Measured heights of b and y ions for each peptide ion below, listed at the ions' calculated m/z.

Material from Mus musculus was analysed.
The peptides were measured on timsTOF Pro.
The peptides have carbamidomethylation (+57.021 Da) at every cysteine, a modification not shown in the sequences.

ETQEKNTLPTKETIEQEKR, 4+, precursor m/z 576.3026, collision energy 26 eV
303.2139 70 y2
432.2565 23 y3
560.3151 58 y4
571.7880 98 b10++
580.8171 100 y9++
631.3409 73 y10++
679.8674 100 y11++
802.4418 60 y6
831.3843 9 b7
944.4683 55 b8
1032.5320 9 y8

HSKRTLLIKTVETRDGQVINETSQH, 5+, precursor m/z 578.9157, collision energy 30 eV
358.1539 94 y6++
371.1674 81 y3
414.6960 68 y7++
418.7587 66 b7++
472.2150 47 y4
475.3007 88 b8++
539.3482 54 b9++
589.8721 67 b10++
601.2576 79 y5
610.3420 100 b5
639.4062 58 b11++
715.3005 79 y6
723.4260 74 b6
807.3793 11 y14++
828.3846 39 y7
836.5101 53 b7
856.9136 98 y15++
890.0154 68 b15++
949.5942 33 b8
982.5554 89 b17++
1032.0896 33 b18++
1077.6891 11 b9

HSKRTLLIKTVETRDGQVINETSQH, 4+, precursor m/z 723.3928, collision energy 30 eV
414.6960 44 y7++
418.7587 100 b7++
475.3007 71 b8++
539.3482 45 b9++
601.2576 32 y5
715.3005 38 y6
723.4260 22 b6
742.8580 78 y13++
807.3793 71 y14++
836.5101 30 b7
907.4374 95 y16++
949.5942 51 b8
971.4849 32 y17++
982.5554 46 b17++
1028.0269 95 y18++
1077.6891 29 b9
1084.5690 52 y19++
1088.6317 46 b19++